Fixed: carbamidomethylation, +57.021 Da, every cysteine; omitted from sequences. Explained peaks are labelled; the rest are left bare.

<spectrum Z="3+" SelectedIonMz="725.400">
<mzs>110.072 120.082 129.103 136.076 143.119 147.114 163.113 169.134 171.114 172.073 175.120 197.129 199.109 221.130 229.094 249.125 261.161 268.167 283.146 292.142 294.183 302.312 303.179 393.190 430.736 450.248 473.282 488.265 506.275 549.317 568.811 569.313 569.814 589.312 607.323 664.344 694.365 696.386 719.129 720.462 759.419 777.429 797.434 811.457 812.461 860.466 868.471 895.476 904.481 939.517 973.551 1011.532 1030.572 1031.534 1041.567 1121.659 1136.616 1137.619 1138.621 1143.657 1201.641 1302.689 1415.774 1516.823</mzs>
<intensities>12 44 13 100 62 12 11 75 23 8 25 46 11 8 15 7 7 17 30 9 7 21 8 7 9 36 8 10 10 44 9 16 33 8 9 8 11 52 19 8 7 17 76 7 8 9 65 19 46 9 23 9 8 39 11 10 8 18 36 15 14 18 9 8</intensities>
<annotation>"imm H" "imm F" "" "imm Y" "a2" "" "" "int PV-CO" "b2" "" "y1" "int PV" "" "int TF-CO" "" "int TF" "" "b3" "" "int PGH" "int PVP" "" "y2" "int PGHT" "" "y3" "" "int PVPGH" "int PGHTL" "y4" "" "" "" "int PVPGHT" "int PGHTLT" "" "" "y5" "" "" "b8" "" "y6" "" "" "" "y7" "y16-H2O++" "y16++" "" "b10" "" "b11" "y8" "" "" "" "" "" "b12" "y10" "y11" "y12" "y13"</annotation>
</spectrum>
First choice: GLPVPGHTLTGLYATFVFQR (99%)
Elemental formula: C103H156N26O26
Theoretical neutral mass: 2173.1684 Da
Intensity explained: 71%
Cleavages seen: 16 of 19
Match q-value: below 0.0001
Precursor neutral mass: 2173.178 Da
Order taken from the database: G1-L2, P5-H7

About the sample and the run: Organism(s): Bos taurus. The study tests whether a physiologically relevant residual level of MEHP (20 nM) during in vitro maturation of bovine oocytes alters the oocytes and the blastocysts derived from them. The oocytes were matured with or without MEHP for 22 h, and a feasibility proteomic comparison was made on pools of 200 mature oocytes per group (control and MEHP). The sample: material: in vitro matured oocytes (pool of 200). Digestion was done with trypsin. MS/MS acquired on Q Exactive.